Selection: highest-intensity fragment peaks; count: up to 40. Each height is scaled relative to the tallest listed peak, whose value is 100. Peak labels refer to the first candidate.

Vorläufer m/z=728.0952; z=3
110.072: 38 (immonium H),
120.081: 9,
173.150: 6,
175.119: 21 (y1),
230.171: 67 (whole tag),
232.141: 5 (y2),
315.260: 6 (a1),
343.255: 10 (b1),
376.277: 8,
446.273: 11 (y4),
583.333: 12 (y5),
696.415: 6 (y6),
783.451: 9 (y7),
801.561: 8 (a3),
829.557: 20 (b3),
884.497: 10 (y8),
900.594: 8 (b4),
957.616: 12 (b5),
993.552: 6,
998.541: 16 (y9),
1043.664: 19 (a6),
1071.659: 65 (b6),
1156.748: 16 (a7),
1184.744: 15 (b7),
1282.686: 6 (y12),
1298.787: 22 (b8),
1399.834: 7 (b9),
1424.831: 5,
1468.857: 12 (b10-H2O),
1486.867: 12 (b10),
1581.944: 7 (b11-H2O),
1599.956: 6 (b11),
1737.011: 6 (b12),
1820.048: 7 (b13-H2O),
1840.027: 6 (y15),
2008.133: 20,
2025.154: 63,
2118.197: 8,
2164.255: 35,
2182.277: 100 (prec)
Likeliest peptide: [TMT6plex]-LK[TMT6plex]EAGNINTSLHTLGR (0.99)
Modifications: a TMT 6/10/11-plex tag on the N-terminus and a TMT 6/10/11-plex tag on K2; Molecular formula: C89[13C]8H166N26[15N]2O28; Calculated monoisotopic mass: 2181.2635 Da; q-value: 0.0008; Source protein: Kinesin-like protein KIF20A (KIF20A, O95235); Location: 424-439; Measured neutral mass: 2181.264 Da

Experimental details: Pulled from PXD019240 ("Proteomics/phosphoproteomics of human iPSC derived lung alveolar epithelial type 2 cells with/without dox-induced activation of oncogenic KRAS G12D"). The sample material stems from Homo sapiens. The digestion used trypsin. Mass spectrometer used: Q Exactive HF-X. Fragment peaks have been charge-reduced to 1+ wherever their charge could be determined.